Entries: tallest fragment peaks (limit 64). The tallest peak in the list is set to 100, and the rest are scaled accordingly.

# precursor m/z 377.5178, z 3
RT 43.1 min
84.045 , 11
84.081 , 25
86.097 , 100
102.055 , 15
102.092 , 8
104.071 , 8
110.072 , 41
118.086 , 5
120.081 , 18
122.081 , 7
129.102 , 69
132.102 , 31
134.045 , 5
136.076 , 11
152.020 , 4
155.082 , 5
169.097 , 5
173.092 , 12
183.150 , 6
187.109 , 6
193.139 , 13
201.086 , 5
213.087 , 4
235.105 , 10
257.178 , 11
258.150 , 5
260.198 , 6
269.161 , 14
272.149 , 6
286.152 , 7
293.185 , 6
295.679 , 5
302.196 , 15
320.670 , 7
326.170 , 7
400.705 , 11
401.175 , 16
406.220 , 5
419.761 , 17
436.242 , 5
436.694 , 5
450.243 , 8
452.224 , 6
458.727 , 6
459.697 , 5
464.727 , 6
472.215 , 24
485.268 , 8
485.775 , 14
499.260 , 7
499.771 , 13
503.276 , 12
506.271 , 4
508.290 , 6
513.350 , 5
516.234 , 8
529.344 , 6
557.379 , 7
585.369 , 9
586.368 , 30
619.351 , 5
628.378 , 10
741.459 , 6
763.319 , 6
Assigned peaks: 132.102 is y1 | 269.161 is y2 | 406.220 is y3 | 503.276 is y4 | 320.670 is y5++ | 458.727 is y7++ | 516.234 is y8++ | 187.109 is a2 | 84.045 is imm(E-H2O) | 86.097 is imm(L/I) | 102.055 is imm(E) | 110.072 is imm(H) | 120.081 is imm(F)
First choice: VDFEHPHHL
Certainty: firm
Close rivals: none close
Mass error: +1.0 ppm
Bonds covered: 7 of 8
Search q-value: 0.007
From protein: Cell adhesion molecule-related/down-regulated by oncogenes (CDON, Q4KMG0)
Location: 1082-1090
Organism: Homo sapiens
Order not fixed by the main ion series: F3-E4

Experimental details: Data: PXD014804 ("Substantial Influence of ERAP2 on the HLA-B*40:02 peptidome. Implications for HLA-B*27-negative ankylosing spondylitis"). Organism: Homo sapiens. Experimental condition: strain: HMy2.C1R transfected with HLA-B*40:02; material: B lymphoblastoid cells; extract: HLA class I-bound peptides (W6/32 immunoaffinity, acid elution). The experiment did not involve protease digestion of the sample. Precursors were fragmented using HCD; instrument: Q Exactive.